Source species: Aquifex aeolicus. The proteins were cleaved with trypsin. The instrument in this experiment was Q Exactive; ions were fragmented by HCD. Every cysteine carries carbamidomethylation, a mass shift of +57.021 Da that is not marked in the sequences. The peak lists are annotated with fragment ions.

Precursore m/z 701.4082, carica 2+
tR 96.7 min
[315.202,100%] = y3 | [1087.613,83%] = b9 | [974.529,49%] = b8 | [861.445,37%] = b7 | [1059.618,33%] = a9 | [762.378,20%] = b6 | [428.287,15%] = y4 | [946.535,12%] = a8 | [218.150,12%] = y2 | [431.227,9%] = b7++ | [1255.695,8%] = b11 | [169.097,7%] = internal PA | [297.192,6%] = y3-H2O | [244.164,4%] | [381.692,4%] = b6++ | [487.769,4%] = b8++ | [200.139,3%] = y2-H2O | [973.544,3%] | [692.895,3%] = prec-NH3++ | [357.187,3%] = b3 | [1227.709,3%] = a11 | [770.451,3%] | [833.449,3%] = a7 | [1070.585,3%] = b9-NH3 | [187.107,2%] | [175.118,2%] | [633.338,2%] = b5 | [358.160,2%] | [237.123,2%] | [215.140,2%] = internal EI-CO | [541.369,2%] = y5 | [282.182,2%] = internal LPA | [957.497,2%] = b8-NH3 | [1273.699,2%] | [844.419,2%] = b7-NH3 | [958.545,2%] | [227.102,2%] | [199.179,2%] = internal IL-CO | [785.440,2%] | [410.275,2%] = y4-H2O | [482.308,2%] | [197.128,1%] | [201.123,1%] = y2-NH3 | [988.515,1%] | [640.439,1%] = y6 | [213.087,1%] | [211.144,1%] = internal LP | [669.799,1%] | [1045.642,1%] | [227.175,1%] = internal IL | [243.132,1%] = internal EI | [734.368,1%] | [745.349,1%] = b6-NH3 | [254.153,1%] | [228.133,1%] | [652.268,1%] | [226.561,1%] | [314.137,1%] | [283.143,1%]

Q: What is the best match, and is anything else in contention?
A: RAEIYEVILPAK
Estimated confidence: 99%
Competing matches: none

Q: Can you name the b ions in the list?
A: b3, b5, b6, b7, b8, b9 and b11.